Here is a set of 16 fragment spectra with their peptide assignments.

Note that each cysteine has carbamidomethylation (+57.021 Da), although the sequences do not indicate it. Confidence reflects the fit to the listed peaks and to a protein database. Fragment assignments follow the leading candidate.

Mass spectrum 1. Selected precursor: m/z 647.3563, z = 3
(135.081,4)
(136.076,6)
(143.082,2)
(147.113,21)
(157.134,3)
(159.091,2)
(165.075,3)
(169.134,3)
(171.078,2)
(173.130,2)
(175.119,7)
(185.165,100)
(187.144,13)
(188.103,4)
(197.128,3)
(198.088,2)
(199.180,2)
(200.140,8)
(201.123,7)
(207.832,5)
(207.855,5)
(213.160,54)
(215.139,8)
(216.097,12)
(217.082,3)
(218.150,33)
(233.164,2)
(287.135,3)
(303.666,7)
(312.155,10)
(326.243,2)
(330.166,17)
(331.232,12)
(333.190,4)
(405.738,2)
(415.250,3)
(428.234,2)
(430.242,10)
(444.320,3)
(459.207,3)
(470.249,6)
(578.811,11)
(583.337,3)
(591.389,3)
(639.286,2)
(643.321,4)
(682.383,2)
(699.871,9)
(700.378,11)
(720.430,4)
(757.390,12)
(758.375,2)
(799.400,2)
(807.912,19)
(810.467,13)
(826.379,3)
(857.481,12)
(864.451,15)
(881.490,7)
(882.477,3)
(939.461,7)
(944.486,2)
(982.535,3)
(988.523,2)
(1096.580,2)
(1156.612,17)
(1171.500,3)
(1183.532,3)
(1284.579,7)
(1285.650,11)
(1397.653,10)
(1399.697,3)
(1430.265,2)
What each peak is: 147.113 y1+ | 218.150 y2+ | 331.232 y3+ | 444.320 y4+ | 591.389 y5+ | 720.430 y6+ | 857.481 y7+ | 1156.612 y10+ | 578.811 y10++ | 1285.650 y11+ | 643.321 y11++ | 699.871 y12++ | 757.390 y13++ | 807.912 y14++ | 864.451 y15++ | 213.160 b2+ | 326.243 b3+ | 200.140 y2-H2O+ | 201.123 y2-NH3+ | 799.400 y14-NH3++ | 185.165 a2+ | 187.144 int IT-CO | 197.128 int IT-H2O | 215.139 int IT | 217.082 int TD | 312.155 int ITD-H2O | 330.166 int ITD | 459.207 int TDLE | 700.378 y12++ isotope
Peptide matches: {"LVITDLEGNQHEFLIAK": 0.99}
Measured neutral mass: 1939.047 Da

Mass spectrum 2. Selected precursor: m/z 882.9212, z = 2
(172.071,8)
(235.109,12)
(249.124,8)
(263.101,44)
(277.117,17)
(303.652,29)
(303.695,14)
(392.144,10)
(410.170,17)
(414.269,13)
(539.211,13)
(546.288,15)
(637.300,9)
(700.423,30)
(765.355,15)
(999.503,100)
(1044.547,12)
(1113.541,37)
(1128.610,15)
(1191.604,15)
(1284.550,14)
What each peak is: 546.288 y5+ | 999.503 y9+ | 1113.541 y10+ | 263.101 b2+ | 410.170 b3+ | 539.211 b4+ | 235.109 a2+ | 249.124 int FE-CO | 277.117 int FE | 392.144 int DFE
Peptide matches: {"FDFELNPNLEDAVNK": 0.90}
Measured neutral mass: 1763.828 Da

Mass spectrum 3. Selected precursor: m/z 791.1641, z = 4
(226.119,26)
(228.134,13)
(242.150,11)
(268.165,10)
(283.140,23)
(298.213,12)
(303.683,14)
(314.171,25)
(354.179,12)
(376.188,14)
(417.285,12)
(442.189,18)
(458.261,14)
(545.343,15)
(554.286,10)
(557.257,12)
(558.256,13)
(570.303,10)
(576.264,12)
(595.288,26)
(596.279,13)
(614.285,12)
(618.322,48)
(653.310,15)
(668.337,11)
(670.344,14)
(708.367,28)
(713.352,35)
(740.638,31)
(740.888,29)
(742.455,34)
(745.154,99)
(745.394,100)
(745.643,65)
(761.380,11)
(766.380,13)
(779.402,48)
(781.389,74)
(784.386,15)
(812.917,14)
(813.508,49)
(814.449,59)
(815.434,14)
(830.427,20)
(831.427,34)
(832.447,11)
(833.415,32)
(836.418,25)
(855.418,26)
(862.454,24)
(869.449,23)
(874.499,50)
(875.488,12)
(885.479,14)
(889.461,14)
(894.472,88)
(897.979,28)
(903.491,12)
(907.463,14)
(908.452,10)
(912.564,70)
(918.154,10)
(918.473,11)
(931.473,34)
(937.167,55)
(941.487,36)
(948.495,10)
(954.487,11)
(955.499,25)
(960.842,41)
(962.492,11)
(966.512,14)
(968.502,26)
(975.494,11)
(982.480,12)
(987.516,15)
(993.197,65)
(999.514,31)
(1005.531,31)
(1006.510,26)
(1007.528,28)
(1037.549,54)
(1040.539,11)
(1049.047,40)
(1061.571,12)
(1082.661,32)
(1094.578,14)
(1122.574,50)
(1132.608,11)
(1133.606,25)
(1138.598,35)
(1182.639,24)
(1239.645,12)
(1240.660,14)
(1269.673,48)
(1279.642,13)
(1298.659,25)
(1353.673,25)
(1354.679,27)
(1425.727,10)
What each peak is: 417.285 y4+ | 545.343 y5+ | 874.499 y8+ | 1037.549 y9+ | 1138.598 y10+ | 1239.645 y11+ | 1353.673 y12+ | 670.344 y19+++ | 1061.571 y20++ | 1132.608 y22++ | 283.140 b3+ | 354.179 b4+ | 869.449 b19++ | 668.337 y12-H2O++ | 1354.679 y12+ isotope
Peptide matches: {"NAPAGSETAVAALKSALNAANTTYETVQKAAK": 0.90}
Protein: Phasin (PHA-granule associated protein) (VL15_23155, A0A0J5WHF0)
Measured neutral mass: 3160.627 Da

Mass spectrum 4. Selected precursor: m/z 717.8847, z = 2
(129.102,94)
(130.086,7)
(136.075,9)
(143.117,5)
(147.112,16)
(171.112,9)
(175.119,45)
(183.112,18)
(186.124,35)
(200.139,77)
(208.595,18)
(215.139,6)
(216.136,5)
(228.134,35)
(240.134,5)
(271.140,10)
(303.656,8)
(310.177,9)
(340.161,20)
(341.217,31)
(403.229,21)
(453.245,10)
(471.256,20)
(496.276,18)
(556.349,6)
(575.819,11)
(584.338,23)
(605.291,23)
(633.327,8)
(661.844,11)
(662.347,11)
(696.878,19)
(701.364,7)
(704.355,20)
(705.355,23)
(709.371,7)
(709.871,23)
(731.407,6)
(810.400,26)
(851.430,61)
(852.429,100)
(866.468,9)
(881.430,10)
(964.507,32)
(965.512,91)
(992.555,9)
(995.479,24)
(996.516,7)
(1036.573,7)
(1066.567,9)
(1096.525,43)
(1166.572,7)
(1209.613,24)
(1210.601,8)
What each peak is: 175.119 y1+ | 403.229 y3+ | 605.291 y5+ | 704.355 y6+ | 851.430 y7+ | 964.507 y8+ | 171.112 b2+ | 471.256 b5+ | 584.338 b6+ | 731.407 b7+ | 453.245 b5-H2O+ | 143.117 a2+ | 709.371 p-NH3++
Peptide matches: {"IGDGKIFVSDVER": 0.99}
Measured neutral mass: 1433.755 Da
Further peaks fit a co-eluting peptide: NLLTNAGQESVYK [z=2] - 147.112 y1+ | 228.134 b2+ | 310.177 y2+ | 341.217 b3+ | 496.276 y4+ | 810.400 y7+ | 881.430 y8+ | 995.479 y9+ | 1096.525 y10+ | 1209.613 y11+

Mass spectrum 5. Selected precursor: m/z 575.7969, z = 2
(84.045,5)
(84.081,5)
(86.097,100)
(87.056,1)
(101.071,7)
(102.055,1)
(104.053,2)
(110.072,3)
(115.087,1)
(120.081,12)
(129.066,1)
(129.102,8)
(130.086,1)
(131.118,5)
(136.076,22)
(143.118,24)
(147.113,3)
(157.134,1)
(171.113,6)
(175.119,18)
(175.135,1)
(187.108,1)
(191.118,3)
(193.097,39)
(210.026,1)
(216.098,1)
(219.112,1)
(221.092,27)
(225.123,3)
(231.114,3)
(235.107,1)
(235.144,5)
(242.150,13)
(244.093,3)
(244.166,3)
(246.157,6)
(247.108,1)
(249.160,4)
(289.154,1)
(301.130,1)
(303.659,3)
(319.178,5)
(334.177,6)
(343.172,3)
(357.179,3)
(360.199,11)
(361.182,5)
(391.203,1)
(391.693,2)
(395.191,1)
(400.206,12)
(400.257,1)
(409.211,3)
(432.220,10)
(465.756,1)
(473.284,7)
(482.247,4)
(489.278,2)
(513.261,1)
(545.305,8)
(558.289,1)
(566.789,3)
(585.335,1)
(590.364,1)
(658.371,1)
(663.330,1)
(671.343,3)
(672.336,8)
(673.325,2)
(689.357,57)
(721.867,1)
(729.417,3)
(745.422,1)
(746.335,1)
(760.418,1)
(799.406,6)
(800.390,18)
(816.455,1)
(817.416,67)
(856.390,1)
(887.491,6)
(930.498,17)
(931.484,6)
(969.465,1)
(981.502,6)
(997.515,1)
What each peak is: 175.119 y1+ | 246.157 y2+ | 360.199 y3+ | 473.284 y4+ | 689.357 y6+ | 817.416 y7+ | 409.211 y7++ | 930.498 y8+ | 465.756 y8++ | 221.092 b2+ | 334.177 b3+ | 343.172 y3-NH3+ | 671.343 y6-H2O+ | 672.336 y6-NH3+ | 799.406 y7-H2O+ | 800.390 y7-NH3+ | 400.206 y7-H2O++ | 193.097 a2+ | 566.789 p-H2O++ | 216.098 int QD-CO | 242.150 int IQ | 244.093 int QD | 357.179 int IQD | 84.045 imm Q-NH3 | 86.097 imm L/I | 87.056 imm N | 101.071 imm Q | 136.076 imm Y
Peptide matches: {"GYIQDTLNAR": 0.99}
Measured neutral mass: 1149.579 Da

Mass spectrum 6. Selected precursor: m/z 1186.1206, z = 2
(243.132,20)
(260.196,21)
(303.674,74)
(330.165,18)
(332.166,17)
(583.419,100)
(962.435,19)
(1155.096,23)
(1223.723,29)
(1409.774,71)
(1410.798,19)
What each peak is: 260.196 y2+ | 583.419 y5+ | 1223.723 y11+ | 1409.774 y13+ | 243.132 b2+ | 330.165 b3+ | 962.435 b8+
Peptide matches: {"LESMLEQMGEGEVQNLPLIIK": 0.90}
Measured neutral mass: 2370.227 Da

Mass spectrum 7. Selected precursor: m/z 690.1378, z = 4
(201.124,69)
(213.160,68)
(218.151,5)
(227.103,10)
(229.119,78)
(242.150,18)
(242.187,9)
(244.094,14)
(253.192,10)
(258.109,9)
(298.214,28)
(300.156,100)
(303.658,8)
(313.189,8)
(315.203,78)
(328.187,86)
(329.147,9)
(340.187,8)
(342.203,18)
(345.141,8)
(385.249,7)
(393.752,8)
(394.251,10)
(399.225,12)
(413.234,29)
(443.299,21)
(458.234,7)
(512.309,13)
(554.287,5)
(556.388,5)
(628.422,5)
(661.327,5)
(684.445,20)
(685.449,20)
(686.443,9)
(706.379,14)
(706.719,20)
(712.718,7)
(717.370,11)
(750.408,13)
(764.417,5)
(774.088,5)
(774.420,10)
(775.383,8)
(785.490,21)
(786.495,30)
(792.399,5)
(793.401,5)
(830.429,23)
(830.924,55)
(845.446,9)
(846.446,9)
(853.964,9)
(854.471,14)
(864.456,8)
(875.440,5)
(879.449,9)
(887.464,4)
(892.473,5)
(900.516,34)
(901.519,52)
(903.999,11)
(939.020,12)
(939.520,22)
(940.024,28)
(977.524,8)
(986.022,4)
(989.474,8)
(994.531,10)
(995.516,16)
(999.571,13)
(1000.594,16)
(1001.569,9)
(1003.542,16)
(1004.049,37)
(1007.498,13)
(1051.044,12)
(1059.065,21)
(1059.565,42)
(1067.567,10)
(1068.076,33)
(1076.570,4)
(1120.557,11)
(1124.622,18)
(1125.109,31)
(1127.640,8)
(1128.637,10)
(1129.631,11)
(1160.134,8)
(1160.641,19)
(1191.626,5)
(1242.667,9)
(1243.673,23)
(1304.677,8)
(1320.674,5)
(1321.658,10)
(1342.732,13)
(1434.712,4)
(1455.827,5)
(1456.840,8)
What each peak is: 218.151 y2+ | 315.203 y3+ | 443.299 y4+ | 556.388 y5+ | 785.490 y8+ | 900.516 y9+ | 1127.640 y11+ | 1242.667 y12+ | 213.160 b2+ | 328.187 b3+ | 512.309 b5+ | 1051.044 b20++ | 201.124 y2-NH3+ | 994.531 y19-NH3++ | 244.094 int DAG | 298.214 int LAI | 300.156 int DLA | 313.189 int AIQ | 329.147 int QEA | 342.203 int LDL | 345.141 int DAGT | 1128.637 y11+ isotope | 1129.631 y11+ 2nd isotope
Peptide matches: {"VLDLAIQEAVNHLVDQVDAGTLKPAK": 0.98}
Protein: Curli production assembly protein CsgG (WT26_19530, A0A1B4PVI6)
Measured neutral mass: 2756.522 Da

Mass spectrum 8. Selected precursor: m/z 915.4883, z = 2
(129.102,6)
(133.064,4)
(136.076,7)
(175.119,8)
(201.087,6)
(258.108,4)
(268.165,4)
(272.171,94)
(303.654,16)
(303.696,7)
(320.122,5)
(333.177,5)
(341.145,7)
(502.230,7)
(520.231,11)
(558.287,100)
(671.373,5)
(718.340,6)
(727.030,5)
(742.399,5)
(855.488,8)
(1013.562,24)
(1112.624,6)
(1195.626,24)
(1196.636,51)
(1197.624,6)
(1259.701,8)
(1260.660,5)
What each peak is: 333.177 y3+ | 558.287 y5+ | 671.373 y6+ | 855.488 y8+ | 1013.562 y10+ | 1112.624 y11+ | 1259.701 y12+ | 201.087 b2+ | 718.340 b6+ | 129.102 y1-H2O+ | 341.145 int PQD
Peptide matches: {"EALQEFVGTLAIPQDAK": 0.99}
Measured neutral mass: 1828.962 Da

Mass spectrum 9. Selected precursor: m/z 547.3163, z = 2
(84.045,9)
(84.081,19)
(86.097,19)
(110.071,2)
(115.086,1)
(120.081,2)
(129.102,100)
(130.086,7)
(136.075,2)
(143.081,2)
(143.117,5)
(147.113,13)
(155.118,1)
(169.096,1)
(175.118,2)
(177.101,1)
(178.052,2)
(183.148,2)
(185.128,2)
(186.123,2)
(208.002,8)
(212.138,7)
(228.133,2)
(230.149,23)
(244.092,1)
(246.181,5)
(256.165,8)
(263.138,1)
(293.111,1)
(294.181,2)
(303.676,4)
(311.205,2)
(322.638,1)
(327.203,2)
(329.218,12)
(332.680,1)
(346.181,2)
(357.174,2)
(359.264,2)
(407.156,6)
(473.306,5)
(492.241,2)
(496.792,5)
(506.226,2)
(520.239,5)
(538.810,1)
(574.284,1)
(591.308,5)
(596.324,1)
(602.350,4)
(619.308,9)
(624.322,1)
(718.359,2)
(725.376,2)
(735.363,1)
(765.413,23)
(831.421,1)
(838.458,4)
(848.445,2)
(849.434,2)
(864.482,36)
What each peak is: 147.113 y1+ | 246.181 y2+ | 359.264 y3+ | 473.306 y4+ | 602.350 y5+ | 765.413 y6+ | 864.482 y7+ | 496.792 y8++ | 230.149 b2+ | 329.218 b3+ | 735.363 b6+ | 848.445 b7+ | 129.102 y1-H2O+ | 130.086 y1-NH3+ | 212.138 b2-H2O+ | 311.205 b3-H2O+ | 831.421 b7-NH3+ | 228.133 int NL | 244.092 int EN | 263.138 int VY | 293.111 int YE | 327.203 int NLV | 357.174 int ENL | 407.156 int YEN | 506.226 int VYEN | 520.239 int YENL | 84.045 imm E-H2O | 84.081 imm K-NH3 | 86.097 imm L/I | 136.075 imm Y
Peptide matches: {"TKVYENLVK": 0.99}
Measured neutral mass: 1092.618 Da

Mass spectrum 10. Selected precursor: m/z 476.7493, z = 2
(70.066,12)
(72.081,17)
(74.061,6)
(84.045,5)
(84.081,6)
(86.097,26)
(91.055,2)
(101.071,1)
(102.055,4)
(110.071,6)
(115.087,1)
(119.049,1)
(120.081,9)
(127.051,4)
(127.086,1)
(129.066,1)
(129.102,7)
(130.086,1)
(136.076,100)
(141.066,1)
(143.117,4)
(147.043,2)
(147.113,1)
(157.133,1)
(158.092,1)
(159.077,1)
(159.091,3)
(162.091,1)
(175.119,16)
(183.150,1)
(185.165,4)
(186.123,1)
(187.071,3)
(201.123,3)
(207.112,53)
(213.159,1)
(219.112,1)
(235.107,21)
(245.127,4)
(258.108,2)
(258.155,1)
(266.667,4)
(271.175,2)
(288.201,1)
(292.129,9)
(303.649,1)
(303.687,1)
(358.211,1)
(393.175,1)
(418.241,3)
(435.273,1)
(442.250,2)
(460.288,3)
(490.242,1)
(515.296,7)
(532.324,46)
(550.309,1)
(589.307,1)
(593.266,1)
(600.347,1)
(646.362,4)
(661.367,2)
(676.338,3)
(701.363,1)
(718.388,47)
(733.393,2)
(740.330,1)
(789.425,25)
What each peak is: 175.119 y1+ | 288.201 y2+ | 435.273 y3+ | 532.324 y4+ | 266.667 y4++ | 661.367 y5+ | 718.388 y6+ | 789.425 y7+ | 235.107 b2+ | 292.129 b3+ | 158.092 y1-NH3+ | 271.175 y2-NH3+ | 418.241 y3-NH3+ | 515.296 y4-NH3+ | 258.155 y4-NH3++ | 701.363 y6-NH3+ | 207.112 a2+ | 101.071 int AG-CO | 129.066 int AG | 159.077 int GE-CO | 187.071 int GE | 245.127 int PF | 258.108 int AGE | 358.211 int PFL | 70.066 imm P | 84.045 imm E-H2O | 86.097 imm L/I | 102.055 imm E | 120.081 imm F | 136.076 imm Y
Peptide matches: {"YAGEPFLR": 0.99}
Measured neutral mass: 951.484 Da

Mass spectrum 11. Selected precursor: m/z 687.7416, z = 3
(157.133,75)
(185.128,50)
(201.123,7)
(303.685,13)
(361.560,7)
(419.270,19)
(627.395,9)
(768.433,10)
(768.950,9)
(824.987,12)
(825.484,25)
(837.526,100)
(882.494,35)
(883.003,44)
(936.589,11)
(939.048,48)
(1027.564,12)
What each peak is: 627.395 y5+ | 837.526 y7+ | 419.270 y7++ | 936.589 y8+ | 824.987 y14++ | 882.494 y15++ | 939.048 y16++ | 185.128 b2+ | 157.133 a2+ | 883.003 y15++ isotope
Peptide matches: {"ALLDIEDNKIVPIIRNPK": 0.90}
Measured neutral mass: 2060.203 Da

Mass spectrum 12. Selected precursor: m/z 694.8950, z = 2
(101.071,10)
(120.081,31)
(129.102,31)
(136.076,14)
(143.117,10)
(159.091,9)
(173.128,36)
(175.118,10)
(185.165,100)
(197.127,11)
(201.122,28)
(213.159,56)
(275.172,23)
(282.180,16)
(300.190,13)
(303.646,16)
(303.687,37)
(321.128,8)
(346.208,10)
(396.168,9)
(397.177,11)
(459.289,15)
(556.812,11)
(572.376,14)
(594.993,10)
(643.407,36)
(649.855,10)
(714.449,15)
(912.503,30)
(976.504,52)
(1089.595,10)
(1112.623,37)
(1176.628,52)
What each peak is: 275.172 y3+ | 346.208 y4+ | 459.289 y5+ | 572.376 y6+ | 643.407 y7+ | 714.449 y8+ | 976.504 y10+ | 1089.595 y11+ | 1176.628 y12+ | 213.159 b2+ | 300.190 b3+ | 129.102 y1-H2O+ | 201.122 y2-NH3+ | 1112.623 y12-CH4SO+ | 282.180 b3-H2O+ | 185.165 a2+
Peptide matches: {"VLSLDM[+15.9949]AALLAGAK": 0.99}
Measured neutral mass: 1387.775 Da

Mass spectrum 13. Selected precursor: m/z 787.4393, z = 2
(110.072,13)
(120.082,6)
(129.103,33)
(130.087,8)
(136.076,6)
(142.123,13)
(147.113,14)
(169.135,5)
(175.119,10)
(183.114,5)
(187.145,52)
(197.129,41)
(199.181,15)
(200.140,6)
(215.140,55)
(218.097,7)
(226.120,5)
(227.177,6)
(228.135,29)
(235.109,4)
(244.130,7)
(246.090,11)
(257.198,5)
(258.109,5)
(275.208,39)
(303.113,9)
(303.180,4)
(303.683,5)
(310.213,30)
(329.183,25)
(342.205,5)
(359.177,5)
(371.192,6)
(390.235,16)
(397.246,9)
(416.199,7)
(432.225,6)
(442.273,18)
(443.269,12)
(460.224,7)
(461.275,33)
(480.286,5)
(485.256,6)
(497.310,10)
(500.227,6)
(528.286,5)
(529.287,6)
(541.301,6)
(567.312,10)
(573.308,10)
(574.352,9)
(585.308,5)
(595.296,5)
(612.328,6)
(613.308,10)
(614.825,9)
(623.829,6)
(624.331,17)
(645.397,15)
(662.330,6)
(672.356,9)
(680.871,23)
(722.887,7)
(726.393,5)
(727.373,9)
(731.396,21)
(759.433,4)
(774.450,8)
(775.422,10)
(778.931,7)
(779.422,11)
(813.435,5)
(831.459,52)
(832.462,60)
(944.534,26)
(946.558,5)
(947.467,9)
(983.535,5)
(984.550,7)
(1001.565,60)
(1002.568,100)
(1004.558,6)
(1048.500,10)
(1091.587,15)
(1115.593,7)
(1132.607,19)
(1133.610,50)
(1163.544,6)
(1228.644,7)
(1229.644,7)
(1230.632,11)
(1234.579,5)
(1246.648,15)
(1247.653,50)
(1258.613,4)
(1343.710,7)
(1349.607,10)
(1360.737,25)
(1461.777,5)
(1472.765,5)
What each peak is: 147.113 y1+ | 275.208 y2+ | 390.235 y3+ | 461.275 y4+ | 574.352 y5+ | 645.397 y6+ | 831.459 y8+ | 1001.565 y10+ | 1132.607 y11+ | 1246.648 y12+ | 623.829 y12++ | 215.140 b2+ | 573.308 b5+ | 129.103 y1-H2O+ | 130.087 y1-NH3+ | 257.198 y2-H2O+ | 1228.644 y12-H2O+ | 614.825 y12-H2O++ | 197.129 b2-H2O+ | 310.213 b3-H2O+ | 613.308 b6-NH3+ | 726.393 b7-NH3+ | 187.145 a2+ | 778.931 p-NH3++ | 200.140 int LN-CO | 218.097 int NM-CO | 228.135 int LN | 244.130 int DK | 246.090 int NM | 258.109 int GEA | 303.113 int NMG | 329.183 int TLN | 359.177 int LNM | 371.192 int LGEA | 416.199 int LNMG | 460.224 int TLNM | 1229.644 y12-H2O+ isotope
Peptide matches: {"ITLNMGLGEAIADKK": 0.99}
Measured neutral mass: 1572.864 Da
Further peaks fit a co-eluting peptide: ILDADSGDIMLEQR [z=2] - 175.119 y1+ | 227.177 b2+ | 303.180 y2+ | 342.205 b3+ | 1163.544 y10+ | 1234.579 y11+ | 1349.607 y12+

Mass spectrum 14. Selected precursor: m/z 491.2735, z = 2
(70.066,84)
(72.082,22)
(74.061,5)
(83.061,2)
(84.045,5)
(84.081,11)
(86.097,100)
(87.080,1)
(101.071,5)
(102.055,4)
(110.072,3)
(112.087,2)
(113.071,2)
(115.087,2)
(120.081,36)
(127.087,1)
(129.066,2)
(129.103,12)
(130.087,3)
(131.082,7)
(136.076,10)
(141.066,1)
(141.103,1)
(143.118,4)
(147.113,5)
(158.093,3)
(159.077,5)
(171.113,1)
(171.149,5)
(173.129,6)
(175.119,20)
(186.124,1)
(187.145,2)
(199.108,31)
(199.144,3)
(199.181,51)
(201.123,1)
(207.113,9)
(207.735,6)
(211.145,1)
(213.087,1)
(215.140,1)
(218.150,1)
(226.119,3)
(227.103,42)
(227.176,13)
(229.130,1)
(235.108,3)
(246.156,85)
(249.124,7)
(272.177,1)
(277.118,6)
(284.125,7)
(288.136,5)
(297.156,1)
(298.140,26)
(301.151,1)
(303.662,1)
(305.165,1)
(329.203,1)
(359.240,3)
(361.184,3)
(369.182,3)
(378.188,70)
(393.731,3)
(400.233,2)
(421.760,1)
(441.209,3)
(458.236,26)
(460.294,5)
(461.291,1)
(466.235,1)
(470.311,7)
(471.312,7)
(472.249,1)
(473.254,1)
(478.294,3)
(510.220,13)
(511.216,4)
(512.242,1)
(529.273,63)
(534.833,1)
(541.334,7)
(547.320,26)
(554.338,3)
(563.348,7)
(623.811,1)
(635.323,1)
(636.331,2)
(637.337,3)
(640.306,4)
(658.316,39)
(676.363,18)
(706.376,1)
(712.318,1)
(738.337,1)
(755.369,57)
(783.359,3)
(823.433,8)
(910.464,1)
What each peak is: 175.119 y1+ | 246.156 y2+ | 361.184 y3+ | 458.236 y4+ | 529.273 y5+ | 658.316 y6+ | 755.369 y7+ | 378.188 y7++ | 227.176 b2+ | 158.093 y1-NH3+ | 229.130 y2-NH3+ | 441.209 y4-NH3+ | 512.242 y5-NH3+ | 640.306 y6-H2O+ | 738.337 y7-NH3+ | 369.182 y7-H2O++ | 199.181 a2+ | 199.108 int PE-CO | 211.145 int LP | 213.087 int PD | 227.103 int PE | 284.125 int APD | 298.140 int PEA | 510.220 int PEAPD | 70.066 imm P | 84.045 imm E-H2O | 86.097 imm L/I | 102.055 imm E | 112.087 imm R-NH3
Peptide matches: {"LLPEAPDAR": 0.99}
Measured neutral mass: 980.532 Da
Further peaks fit a co-eluting peptide: ASFESTALR [z=2] - 159.077 b2+ | 359.240 y3+ | 547.320 y5+ | 676.363 y6+ | 823.433 y7+ | 910.464 y8+

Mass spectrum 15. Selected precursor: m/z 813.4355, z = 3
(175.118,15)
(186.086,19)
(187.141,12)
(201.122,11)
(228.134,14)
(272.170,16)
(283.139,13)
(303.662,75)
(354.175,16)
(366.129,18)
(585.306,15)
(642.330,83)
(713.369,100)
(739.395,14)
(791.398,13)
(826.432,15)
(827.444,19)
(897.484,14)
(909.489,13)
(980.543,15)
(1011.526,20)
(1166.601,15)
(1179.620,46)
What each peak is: 175.118 y1+ | 272.170 y2+ | 585.306 y6+ | 642.330 y7+ | 713.369 y8+ | 897.484 y10+ | 1011.526 y11+ | 1179.620 y13+ | 980.543 y21++ | 366.129 b3+ | 791.398 b7+ | 186.086 int AN | 228.134 int VQ | 283.139 int PAN | 354.175 int PANA
Peptide matches: {"SYDLAQLAGLVQPANALAGGAGQPR": 0.90}
Protein: N-acetylmuramoyl-L-alanine amidase (C5615_17910, A0A2S8IQL9)
Measured neutral mass: 2437.285 Da

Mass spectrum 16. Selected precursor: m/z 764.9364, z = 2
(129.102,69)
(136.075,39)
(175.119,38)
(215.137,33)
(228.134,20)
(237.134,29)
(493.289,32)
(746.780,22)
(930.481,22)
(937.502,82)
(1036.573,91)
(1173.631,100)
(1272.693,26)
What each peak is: 175.119 y1+ | 937.502 y8+ | 1036.573 y9+ | 1173.631 y10+ | 1272.693 y11+ | 493.289 b4+ | 228.134 int QV | 237.134 int VH | 136.075 imm Y
Peptide matches: {"KQVHVQSLISAYR": 0.90}
Measured neutral mass: 1527.858 Da

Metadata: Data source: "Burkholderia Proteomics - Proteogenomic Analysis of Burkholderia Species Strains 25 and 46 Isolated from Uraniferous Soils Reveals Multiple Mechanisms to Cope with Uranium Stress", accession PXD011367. In terms of species, the sample is from Burkholderia sp. H5.7(2011). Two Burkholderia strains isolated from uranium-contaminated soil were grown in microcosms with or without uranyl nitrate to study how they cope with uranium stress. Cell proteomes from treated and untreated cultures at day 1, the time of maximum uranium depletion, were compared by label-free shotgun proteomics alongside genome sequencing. Sample conditions: strain: SRS-46; genome: SAMN08567954; material: cells; treatment: uranyl nitrate; dose: 1000 µM uranium; time: 1 day; medium: 4 M medium with 0.04% yeast extract. Peptides were generated by digestion with trypsin. Acquired on Q Exactive.